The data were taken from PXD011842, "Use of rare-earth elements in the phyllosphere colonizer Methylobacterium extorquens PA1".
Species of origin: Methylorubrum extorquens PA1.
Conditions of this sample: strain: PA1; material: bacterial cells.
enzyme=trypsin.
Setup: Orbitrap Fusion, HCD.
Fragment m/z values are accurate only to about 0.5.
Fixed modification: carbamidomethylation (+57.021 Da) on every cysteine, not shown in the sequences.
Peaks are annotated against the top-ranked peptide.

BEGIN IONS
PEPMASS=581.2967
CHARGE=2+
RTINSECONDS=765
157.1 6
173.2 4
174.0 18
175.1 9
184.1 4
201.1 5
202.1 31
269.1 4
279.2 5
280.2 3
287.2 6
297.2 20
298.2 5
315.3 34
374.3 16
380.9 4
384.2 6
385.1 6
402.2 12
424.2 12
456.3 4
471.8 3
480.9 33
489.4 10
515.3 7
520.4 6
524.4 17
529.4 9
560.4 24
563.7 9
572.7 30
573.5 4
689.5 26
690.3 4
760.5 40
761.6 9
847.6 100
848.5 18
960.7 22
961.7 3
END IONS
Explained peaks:
157.1: y1-H2O
174.0: a2
184.1: b2-H2O
202.1: b2
287.2: a3
297.2: b3-H2O
315.3: b3
374.3: y3 or a4
380.9: y7++
384.2: b4-H2O
385.1: b4-NH3
402.2: b4
424.2: y8++
456.3: b5-NH3
471.8: y9-H2O++
480.9: y9++
489.4: y4
524.4: y10++
560.4: y5
572.7: parent-H2O++
689.5: y6
690.3: y6 M+1
760.5: y7
761.6: y7 M+1
847.6: y8
848.5: y8 M+1
960.7: y9
961.7: y9 M+1
Ranked matches:
1. NSLSAEADAKR - 99%
Precursor mass error: +0.2 ppm
Share of listed intensity explained: 88%
Bond coverage: 7 of 10
Protein match: ATP synthase subunit b 2 (atpF2, A9VYW8)
Organism: Methylorubrum extorquens
Precursor neutral mass: 1160.579 Da